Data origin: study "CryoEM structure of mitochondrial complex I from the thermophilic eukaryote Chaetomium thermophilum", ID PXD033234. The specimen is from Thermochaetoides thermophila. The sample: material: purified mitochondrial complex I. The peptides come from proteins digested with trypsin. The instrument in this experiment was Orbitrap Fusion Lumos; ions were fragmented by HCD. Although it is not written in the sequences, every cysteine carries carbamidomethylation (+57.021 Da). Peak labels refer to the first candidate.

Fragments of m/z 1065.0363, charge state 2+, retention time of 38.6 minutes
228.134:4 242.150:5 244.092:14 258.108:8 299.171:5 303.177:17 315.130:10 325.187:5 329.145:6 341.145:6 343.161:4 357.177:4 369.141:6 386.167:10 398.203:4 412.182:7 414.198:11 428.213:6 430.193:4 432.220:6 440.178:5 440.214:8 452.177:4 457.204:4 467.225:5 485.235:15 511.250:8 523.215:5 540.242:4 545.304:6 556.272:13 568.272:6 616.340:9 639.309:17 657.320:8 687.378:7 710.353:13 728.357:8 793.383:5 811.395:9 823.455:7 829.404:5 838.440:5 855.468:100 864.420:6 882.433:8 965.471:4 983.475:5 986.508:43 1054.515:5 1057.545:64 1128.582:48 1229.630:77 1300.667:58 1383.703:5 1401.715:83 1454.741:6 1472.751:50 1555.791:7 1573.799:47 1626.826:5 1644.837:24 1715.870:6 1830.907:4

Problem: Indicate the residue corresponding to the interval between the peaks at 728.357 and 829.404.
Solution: The gap amounts to 101.047; the matching residue is threonine (T) at residue mass 101.048.

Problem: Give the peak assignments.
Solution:
ion	m/z
y2	303.177
y3	432.220
y4	545.304
y5	616.340
y6	687.378
y8	855.468
y9	986.508
y10	1057.545
y11	1128.582
y12	1229.630
y13	1300.667
y14	1401.715
y15	1472.751
y16	1573.799
y17	1644.837
y18	1715.870
y19	1830.907
b3	299.171
b4	414.198
b5	485.235
b6	556.272
b7	657.320
b8	728.357
b9	829.404
y8-NH3	838.440
y14-H2O	1383.703
y15-H2O	1454.741
y16-H2O	1555.791
y17-H2O	1626.826
b5-H2O	467.225
b7-H2O	639.309
b8-H2O	710.353
b9-H2O	811.395
b10-H2O	882.433
b11-H2O	983.475
b12-H2O	1054.515
internal-VQ	228.134
internal-QD	244.092
internal-EQ	258.108
internal-QDA	315.130
internal-VQD	343.161
internal-QDAA	386.167

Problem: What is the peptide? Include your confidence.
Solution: AVQDAATATATAAMPAAALEQR 0.99

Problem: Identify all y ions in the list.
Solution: y2, y3, y4, y5, y6, y8, y9, y10, y11, y12, y13, y14, y15, y16, y17, y18 and y19.

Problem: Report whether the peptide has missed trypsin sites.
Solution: No missed cleavages.

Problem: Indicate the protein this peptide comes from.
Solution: Uncharacterized protein (CTHT_0054260, G0SBP0, Chaetomium thermophilum), residues 1213 to 1234.